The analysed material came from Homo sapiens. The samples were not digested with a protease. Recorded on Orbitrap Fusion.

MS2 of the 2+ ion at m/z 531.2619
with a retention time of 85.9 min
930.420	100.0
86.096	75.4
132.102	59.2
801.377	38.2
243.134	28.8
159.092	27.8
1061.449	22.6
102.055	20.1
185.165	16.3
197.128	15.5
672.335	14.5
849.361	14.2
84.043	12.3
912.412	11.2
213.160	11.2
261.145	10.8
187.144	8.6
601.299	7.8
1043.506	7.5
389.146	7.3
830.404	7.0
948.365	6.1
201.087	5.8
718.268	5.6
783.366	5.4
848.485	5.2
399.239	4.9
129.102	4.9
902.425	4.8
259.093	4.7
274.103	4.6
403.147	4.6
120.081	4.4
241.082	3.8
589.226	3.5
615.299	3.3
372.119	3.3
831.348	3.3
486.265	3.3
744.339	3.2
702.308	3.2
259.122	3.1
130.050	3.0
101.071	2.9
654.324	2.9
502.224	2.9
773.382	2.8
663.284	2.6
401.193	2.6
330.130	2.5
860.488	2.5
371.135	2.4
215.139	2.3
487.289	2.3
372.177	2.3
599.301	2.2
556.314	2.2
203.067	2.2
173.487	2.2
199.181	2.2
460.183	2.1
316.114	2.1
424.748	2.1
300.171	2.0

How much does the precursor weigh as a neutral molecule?
That works out to 1060.509 Da: (m/z − 1.00728) × 2.

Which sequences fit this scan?
VLWSDAEEI, 99%

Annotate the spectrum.
Imm-E-H2O 84.043, Imm-L/I 86.096, Imm-E 102.055, y1 132.102, Imm-W 159.092, a2 185.165, int(AE) 201.087, int(SD) 203.067, b2 213.160, int(EE-H2O) 241.082, y2-H2O 243.134, int(EE) 259.093, y2 261.145, int(SDA) 274.103, int(LW) 300.171, int(DAE) 316.114, int(AEE) 330.130, int(WSD-H2O) 371.135, y3-H2O 372.177, int(WSD) 389.146, b3 399.239, int(SDAE) 403.147, int(WSDA) 460.183, b5 601.299, b6-H2O 654.324, y6 663.284, b6 672.335, a7 773.382, b7-H2O 783.366, b7 801.377, y7-H2O 831.348, y7 849.361, a8 902.425, b8-H2O 912.412, b8 930.420